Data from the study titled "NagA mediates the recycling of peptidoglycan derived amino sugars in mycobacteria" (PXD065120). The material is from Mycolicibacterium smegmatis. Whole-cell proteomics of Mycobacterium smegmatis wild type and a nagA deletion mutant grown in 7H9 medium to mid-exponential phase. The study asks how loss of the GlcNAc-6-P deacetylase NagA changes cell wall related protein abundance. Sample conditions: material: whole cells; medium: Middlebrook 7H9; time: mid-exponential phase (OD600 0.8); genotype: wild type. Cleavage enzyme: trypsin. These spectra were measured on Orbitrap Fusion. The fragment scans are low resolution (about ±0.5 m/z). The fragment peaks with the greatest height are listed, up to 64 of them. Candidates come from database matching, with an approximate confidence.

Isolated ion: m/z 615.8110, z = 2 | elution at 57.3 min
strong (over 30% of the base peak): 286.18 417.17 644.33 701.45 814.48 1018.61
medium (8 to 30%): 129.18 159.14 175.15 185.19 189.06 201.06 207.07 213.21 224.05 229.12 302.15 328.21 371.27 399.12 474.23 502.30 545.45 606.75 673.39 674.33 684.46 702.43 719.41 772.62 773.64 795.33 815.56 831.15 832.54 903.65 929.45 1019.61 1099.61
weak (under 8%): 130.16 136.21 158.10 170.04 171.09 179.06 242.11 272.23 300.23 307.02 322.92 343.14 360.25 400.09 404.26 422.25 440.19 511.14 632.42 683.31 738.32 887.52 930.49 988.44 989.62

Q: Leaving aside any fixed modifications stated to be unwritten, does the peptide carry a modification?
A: No, nothing to report.

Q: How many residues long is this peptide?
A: Number of residues: 12.

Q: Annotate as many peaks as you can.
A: 175.15 y1 +R, 644.33 y6, 701.45 y7 +G, 814.48 y8 +I, 929.45 y9 +D, 1099.61 y11 +GL, 189.06 b2 +MG, 302.15 b3 +L, 417.17 b4 +D, 158.10 y1-NH3, 286.18 y2-H2O, 683.31 y7-H2O, 171.09 b2-H2O, 399.12 b4-H2O, 502.30 a5, 606.75 precursor-H2O 2+, 702.43 y7 M+1, 815.56 y8 M+1, 930.49 y9 M+1

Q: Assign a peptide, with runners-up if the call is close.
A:
  MGLDIGPGSVER (0.99)

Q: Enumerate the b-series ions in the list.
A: b2, b3 and b4.

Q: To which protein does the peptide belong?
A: Phosphoglycerate kinase (pgk, A0QWW3), residues 303 to 314.